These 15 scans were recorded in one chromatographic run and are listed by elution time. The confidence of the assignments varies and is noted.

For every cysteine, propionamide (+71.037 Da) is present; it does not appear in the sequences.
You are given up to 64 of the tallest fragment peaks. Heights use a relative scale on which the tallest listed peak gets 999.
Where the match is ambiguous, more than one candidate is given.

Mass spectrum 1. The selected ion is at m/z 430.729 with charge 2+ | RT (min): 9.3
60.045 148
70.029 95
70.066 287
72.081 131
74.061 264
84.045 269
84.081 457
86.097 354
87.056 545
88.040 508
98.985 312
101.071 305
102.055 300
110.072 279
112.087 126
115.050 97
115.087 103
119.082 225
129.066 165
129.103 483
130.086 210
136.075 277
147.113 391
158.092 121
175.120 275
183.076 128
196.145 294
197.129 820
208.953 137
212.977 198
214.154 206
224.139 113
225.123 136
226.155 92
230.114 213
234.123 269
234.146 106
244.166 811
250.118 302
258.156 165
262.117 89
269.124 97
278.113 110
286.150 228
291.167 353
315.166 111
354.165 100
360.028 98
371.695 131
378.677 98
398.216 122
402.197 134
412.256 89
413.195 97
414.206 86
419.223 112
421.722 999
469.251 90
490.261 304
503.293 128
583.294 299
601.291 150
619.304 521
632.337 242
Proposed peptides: {"QIEAQGSK": "98%"}
Modified residues: none; Calculated monoisotopic mass: 859.4399 Da; Share of listed intensity explained: 40%; Bonds covered: 6 of 7; Neutral mass: 859.443 Da
Peak assignments:
  147.11 y1 +K
  234.15 y2 +S
  291.17 y3 +G
  419.22 y4 +Q
  490.26 y5 +A
  619.30 y6 +E
  129.10 y1-H2O
  130.09 y1-NH3
  402.20 y4-NH3
  601.29 y6-H2O
  224.14 b2-H2O
  225.12 b2-NH3
  354.17 b3-NH3
  101.07 a1
  214.15 a2
  421.72 precursor-H2O(2+)
  60.05 imm(S)
  84.05 imm(E-H2O)
  84.08 imm(K-NH3)
  86.10 imm(L/I)
  102.06 imm(E)

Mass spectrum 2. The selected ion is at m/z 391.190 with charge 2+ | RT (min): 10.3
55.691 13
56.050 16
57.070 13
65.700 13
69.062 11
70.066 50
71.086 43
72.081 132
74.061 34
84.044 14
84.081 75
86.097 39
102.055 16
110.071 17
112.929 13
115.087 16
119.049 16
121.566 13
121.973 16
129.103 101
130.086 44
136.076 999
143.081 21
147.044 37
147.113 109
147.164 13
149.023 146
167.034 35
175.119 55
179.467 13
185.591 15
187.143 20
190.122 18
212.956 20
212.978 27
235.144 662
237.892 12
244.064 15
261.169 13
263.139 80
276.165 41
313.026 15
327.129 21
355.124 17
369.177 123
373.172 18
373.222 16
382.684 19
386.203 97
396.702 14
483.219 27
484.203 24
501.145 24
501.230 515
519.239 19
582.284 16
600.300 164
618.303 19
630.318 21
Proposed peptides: unidentified
Neutral mass: 780.365 Da

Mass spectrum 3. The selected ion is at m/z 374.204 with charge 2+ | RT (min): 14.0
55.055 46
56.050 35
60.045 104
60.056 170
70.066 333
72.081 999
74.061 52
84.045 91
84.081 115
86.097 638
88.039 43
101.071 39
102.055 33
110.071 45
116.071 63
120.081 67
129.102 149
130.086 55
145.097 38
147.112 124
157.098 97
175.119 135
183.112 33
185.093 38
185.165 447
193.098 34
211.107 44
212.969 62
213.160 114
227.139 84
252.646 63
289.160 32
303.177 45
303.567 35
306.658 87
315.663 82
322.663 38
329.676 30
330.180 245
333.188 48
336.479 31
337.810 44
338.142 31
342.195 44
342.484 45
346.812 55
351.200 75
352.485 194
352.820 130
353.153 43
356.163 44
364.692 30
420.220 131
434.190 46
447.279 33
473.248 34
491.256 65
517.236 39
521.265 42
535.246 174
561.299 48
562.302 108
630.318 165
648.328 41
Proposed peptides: {"IVDSASR": "55%"}
Neutral mass: 746.393 Da
Peak assignments:
  175.12 y1 +R
  333.19 y3 +AS
  420.22 y4 +S
  535.25 y5 +D
  213.16 b2 +IV
  517.24 y5-H2O
  185.17 a2
  60.05 imm(S)
  72.08 imm(V)
  86.10 imm(L/I)
  88.04 imm(D)

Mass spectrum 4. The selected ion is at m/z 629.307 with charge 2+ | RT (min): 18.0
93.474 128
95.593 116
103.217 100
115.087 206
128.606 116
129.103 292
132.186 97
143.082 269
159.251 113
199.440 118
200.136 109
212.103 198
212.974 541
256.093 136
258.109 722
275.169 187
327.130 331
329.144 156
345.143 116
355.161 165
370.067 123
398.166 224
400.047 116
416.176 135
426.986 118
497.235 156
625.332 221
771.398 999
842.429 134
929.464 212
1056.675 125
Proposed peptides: {"AQESEPAEAGLR": "40%"}
Neutral mass: 1256.599 Da
Peak assignments:
  842.43 y8
  929.46 y9 +S
  329.14 b3 +AQE
  416.18 b4 +S
  398.17 b4-H2O

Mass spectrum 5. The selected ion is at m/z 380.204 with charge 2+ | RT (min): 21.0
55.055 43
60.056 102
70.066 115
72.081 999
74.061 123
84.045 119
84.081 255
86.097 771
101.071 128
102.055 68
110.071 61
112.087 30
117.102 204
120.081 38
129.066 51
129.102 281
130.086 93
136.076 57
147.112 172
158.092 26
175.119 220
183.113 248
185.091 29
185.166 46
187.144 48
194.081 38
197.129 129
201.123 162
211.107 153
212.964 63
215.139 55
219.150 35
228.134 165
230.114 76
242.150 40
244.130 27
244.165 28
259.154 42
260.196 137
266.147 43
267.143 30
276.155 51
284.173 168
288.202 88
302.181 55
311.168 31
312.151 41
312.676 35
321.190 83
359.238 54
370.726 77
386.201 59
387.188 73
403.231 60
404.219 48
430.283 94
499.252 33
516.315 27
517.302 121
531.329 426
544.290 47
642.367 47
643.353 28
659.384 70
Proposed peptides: not identified
Neutral mass: 758.393 Da

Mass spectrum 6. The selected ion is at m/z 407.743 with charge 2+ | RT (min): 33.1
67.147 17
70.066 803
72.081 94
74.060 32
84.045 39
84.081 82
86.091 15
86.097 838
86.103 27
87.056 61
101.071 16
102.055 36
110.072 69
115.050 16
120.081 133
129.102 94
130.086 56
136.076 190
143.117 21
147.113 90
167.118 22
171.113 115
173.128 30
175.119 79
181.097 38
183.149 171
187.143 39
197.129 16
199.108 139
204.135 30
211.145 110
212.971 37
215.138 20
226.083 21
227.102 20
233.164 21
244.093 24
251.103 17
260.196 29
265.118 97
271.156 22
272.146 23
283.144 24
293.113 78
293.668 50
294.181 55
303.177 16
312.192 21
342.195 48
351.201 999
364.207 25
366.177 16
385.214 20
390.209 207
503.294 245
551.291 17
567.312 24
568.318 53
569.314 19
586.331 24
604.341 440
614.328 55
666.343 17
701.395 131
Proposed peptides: {"LPTISQR": "95%"}
Modified residues: none; Calculated monoisotopic mass: 813.4709 Da; Share of listed intensity explained: 73%; Bonds covered: 6 of 6; Neutral mass: 813.471 Da
Peak assignments:
  175.12 y1 +R
  303.18 y2 +Q
  390.21 y3 +S
  503.29 y4 +I
  604.34 y5 +T
  701.40 y6 +P
  351.20 y6(2+)
  211.15 b2 +LP
  312.19 b3 +T
  586.33 y5-H2O
  293.67 y5-H2O(2+)
  342.20 y6-H2O(2+)
  294.18 b3-H2O
  183.15 a2
  171.11 internal PT-CO
  181.10 internal PT-H2O
  187.14 internal TI-CO
  197.13 internal TI-H2O
  199.11 internal PT
  215.14 internal TI
  70.07 imm(P)
  74.06 imm(T)
  84.05 imm(Q-NH3)
  86.10 imm(L/I)
  101.07 imm(Q)

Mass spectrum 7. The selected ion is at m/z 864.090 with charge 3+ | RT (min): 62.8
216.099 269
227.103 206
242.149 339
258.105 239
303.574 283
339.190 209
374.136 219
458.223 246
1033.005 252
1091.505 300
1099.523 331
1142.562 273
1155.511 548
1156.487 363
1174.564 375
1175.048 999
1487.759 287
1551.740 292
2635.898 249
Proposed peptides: unassigned
Neutral mass: 2589.248 Da

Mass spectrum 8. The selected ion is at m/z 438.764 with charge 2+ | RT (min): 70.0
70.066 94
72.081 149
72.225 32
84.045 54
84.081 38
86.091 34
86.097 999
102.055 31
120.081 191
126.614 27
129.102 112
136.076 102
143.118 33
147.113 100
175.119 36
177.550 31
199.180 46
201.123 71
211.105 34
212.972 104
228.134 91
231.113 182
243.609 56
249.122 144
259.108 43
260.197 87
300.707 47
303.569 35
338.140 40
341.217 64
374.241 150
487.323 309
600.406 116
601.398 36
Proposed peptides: {"EFILNLK": "90%"}
Modified residues: none; Calculated monoisotopic mass: 875.5117 Da; Share of listed intensity explained: 69%; Bonds covered: 5 of 6; Neutral mass: 875.513 Da
Peak assignments:
  147.11 y1 +K
  260.20 y2 +L
  374.24 y3 +N
  487.32 y4 +L
  600.41 y5 +I
  300.71 y5(2+)
  129.10 y1-H2O
  259.11 b2-H2O
  102.06 a1
  249.12 a2
  228.13 internal LN
  341.22 internal ILN
  84.05 imm(E-H2O)
  84.08 imm(K-NH3)
  86.10 imm(L/I)
  120.08 imm(F)

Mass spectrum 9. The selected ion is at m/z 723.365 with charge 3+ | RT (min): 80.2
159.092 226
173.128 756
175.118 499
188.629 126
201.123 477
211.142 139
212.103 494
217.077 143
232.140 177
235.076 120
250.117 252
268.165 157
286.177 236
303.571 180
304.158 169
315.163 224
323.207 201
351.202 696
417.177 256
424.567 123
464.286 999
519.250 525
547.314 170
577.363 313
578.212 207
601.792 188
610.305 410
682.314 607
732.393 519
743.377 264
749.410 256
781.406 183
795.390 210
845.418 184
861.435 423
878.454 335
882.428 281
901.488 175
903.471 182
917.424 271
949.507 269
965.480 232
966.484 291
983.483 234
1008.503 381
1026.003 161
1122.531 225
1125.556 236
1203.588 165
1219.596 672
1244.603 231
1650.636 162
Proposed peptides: no reliable match
Neutral mass: 2167.073 Da

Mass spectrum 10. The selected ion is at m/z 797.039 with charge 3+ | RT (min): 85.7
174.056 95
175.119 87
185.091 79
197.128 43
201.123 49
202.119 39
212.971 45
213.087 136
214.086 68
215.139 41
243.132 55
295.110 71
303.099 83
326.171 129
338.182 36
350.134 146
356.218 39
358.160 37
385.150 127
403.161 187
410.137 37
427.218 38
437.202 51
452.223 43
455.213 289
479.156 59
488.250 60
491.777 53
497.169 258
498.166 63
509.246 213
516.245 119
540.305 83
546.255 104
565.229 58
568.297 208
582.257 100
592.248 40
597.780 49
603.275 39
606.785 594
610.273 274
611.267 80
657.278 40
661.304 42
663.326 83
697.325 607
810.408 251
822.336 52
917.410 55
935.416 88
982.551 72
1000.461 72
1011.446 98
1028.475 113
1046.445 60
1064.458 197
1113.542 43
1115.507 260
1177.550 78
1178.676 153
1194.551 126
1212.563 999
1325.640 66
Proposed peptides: not identified
Neutral mass: 2388.095 Da

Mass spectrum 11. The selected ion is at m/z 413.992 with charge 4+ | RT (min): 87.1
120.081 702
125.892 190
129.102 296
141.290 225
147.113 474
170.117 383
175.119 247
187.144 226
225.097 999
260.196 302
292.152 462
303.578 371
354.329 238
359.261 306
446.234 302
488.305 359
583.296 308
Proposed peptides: {"SHIYIRPGQLEVLK": "90%"}
Modified residues: none; Calculated monoisotopic mass: 1651.9410 Da; Share of listed intensity explained: 43%; Bonds covered: 5 of 13; Neutral mass: 1651.939 Da
Peak assignments:
  147.11 y1 +K
  260.20 y2 +L
  359.26 y3 +V
  488.31 y4 +E
  225.10 b2 +SH
  129.10 y1-H2O

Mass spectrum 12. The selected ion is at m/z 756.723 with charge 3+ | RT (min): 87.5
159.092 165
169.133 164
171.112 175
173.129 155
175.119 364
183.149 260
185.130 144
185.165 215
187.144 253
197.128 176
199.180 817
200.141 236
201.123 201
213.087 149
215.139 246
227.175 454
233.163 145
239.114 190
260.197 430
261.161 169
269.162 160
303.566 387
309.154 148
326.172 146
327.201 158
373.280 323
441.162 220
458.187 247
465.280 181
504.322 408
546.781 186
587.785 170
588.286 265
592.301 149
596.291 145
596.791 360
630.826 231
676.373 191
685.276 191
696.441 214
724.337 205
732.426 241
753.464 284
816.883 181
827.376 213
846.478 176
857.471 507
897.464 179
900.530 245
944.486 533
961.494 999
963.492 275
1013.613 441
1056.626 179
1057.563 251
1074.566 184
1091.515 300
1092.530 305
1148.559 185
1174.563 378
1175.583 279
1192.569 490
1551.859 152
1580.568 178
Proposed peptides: unidentified
Neutral mass: 2267.147 Da

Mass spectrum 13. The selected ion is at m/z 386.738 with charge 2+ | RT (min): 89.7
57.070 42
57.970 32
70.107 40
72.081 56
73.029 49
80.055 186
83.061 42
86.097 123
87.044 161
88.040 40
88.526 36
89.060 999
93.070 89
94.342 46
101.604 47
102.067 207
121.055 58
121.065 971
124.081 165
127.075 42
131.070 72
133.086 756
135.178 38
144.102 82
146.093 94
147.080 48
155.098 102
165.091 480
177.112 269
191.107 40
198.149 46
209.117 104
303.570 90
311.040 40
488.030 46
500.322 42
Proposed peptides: {"SKGQPKK": "35%"}
Neutral mass: 771.461 Da
Peak assignments:
  500.32 y4

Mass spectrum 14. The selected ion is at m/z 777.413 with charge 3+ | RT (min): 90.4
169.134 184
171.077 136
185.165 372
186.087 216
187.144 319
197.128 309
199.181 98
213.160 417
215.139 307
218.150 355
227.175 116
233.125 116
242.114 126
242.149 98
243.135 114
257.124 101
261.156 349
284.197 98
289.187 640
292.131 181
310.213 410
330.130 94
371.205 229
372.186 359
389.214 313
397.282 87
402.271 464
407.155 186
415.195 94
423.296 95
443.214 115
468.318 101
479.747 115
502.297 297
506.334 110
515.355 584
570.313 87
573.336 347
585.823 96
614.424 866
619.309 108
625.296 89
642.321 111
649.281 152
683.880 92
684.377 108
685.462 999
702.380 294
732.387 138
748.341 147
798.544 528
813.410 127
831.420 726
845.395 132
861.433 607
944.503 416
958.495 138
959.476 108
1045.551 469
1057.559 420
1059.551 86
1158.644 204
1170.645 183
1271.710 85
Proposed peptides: none found
Neutral mass: 2329.217 Da
Some peaks fit a peptide that may have been co-isolated: IVYQDLEPVILTIEEAIQNK, charge 3, m/z 776.76; its peaks: b2 213.16, y2 261.16, y3 389.21, y4 502.30, y5 573.34, b5 619.31, y6 702.38, y7 831.42, b7 861.43, y8 944.50, b8 958.50, y9 1045.55, b9 1057.56, y10 1158.64, b10 1170.65

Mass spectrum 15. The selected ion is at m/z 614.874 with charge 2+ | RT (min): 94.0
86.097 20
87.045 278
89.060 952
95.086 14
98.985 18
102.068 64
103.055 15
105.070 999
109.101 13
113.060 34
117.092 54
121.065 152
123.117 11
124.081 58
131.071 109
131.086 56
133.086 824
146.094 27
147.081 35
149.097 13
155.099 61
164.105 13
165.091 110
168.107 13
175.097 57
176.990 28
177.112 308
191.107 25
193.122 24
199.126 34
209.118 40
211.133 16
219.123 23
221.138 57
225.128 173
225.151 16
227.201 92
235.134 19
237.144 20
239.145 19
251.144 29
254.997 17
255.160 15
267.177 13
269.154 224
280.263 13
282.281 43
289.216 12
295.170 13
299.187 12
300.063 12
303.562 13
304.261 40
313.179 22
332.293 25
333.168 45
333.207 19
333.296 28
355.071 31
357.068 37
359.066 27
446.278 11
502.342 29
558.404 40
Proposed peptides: no confident match
Neutral mass: 1227.733 Da

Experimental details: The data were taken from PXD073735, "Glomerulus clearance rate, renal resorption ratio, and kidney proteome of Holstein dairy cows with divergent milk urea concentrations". In terms of species, the sample is from Bos taurus. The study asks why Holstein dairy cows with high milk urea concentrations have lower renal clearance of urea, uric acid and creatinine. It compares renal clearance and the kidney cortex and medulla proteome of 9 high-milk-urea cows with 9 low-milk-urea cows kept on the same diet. Recorded for this sample: strain: German Holstein; material: kidney cortex and medulla; medium: total mixed ration, 15% crude protein. The peptides result from digestion with trypsin. Recorded on Q Exactive HF.